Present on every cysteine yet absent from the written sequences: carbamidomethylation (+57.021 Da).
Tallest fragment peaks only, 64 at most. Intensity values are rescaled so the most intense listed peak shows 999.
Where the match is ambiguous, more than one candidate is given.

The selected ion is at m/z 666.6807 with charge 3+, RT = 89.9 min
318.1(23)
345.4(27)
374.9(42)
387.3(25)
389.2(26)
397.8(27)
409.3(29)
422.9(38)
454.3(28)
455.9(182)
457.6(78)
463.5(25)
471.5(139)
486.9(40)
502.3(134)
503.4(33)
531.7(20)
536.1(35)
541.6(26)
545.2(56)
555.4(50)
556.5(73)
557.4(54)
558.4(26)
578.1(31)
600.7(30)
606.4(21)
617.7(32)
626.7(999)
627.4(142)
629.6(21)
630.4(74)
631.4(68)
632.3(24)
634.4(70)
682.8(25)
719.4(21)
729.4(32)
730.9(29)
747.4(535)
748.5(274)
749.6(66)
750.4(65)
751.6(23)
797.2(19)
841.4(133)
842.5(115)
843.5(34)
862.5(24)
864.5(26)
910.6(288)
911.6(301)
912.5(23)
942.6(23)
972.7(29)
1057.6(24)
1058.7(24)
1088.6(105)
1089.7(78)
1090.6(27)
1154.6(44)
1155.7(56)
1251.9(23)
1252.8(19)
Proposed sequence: KSDVGFLPPFPT(-18.01)LDPEEK (low, 45%); KSDVGFLPPFPTLD(-18.01)PEEK (low, 45%)
Organism: Homo sapiens; Precursor neutral mass: 1997.020 Da
Explained peaks for the first candidate:
ion	m/z
y4	502.3
y8	910.6
y8 2+	455.9
y9 +F	1057.6
y10 +P	1154.6
y11 2+ +P	626.7
b6	634.4
b7 +L	747.4
b9 2+ +PP	471.5
b10 +F	1088.6
y3-H2O	387.3
b7-H2O	729.4
y4 isotope	503.4
b7 isotope	748.5
b10 isotope	1089.7

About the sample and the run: In terms of species, the sample is from Homo sapiens. Sample conditions: material: blood plasma, immunodepleted of 14 abundant proteins. The peptides result from digestion with trypsin. Fragmentation: CID; instrument: LTQ Orbitrap Elite. Low-resolution MS/MS; allow 0.5 m/z on fragment masses.